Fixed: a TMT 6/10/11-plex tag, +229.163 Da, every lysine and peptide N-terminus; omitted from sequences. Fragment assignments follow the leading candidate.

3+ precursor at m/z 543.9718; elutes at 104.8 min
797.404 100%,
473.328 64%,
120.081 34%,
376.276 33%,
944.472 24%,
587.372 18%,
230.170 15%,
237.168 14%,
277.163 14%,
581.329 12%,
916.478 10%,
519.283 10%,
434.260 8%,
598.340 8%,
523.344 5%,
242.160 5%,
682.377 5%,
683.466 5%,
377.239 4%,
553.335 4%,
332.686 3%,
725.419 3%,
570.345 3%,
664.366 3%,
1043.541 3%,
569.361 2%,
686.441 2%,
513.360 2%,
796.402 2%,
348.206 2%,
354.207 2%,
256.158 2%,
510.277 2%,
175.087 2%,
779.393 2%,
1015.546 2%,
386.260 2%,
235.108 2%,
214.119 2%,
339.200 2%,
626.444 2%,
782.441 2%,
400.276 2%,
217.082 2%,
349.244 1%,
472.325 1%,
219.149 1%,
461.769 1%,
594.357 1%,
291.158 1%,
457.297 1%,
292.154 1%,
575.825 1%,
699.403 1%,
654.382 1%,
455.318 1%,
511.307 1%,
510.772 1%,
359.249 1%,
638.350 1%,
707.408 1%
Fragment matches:
immonium F	120.081
int. VN	214.119
int. TD	217.082
cleaved tag	230.170
y2++	237.168
a1	349.244
y1-NH3	359.249
y1	376.276
b1	377.239
b2	434.260
y2-H2O	455.318
y2	473.328
a3	553.335
y3-H2O	569.361
y3-NH3	570.345
b3	581.329
y3	587.372
a4	654.382
b4-H2O	664.366
b4	682.377
y4	686.441
b5-H2O	779.393
b5	797.404
a6	916.478
b6	944.472
a7	1015.546
b7	1043.541
Leading candidate: FGFTDFVNPK 99%
Chemical formula: C73[13C]8H118N14[15N]2O19; Error: -2.0 ppm; Intensity explained: 80%; Bonds covered: 9 of 9; Source protein: Alcohol dehydrogenase class-3 (Fdh, P46415); Protein positions: 238-247; Species: Drosophila melanogaster; Measured neutral mass: 1628.894 Da

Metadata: Source species: Drosophila melanogaster. Cleavage enzyme: trypsin. The measurements used Orbitrap Fusion as the mass spectrometer and HCD for fragmentation.